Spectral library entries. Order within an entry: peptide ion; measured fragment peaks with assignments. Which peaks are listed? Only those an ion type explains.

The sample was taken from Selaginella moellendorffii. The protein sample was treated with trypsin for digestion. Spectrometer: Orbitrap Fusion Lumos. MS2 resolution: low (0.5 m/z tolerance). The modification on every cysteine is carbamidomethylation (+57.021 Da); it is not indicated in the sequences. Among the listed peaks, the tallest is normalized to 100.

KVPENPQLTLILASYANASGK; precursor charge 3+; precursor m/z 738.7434
709.82 = 100% b13++,
674.25 = 75% b12++,
1006.47 = 51% b19++,
797.57 = 45% y8+,
868.62 = 41% y9+,
962.99 = 39% b18++,
547.39 = 37% y6+,
617.74 = 28% b11++,
798.50 = 25% y8+ 13C,
927.35 = 18% b17++,
476.36 = 17% y5+,
753.28 = 16% b14++,
981.70 = 15% y10+,
834.62 = 14% b15++,
560.95 = 12% b10++,
793.73 = 11% b7+
Assignment confidence: 0.99

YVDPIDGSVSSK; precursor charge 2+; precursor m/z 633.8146
1004.70 = 100% y10+,
889.63 = 94% y9+,
503.05 = 40% y10++,
1005.67 = 38% y10+ 13C,
890.65 = 34% y9+ 13C,
378.26 = 24% b3+,
625.04 = 21% precursor-H2O++,
775.49 = 17% y8-NH3+,
564.47 = 12% y6+,
235.16 = 9% a2+,
679.50 = 8% y7+,
703.55 = 7% b6+,
588.42 = 6% b5+,
379.19 = 5% b3+ 13C
Assignment confidence: 0.99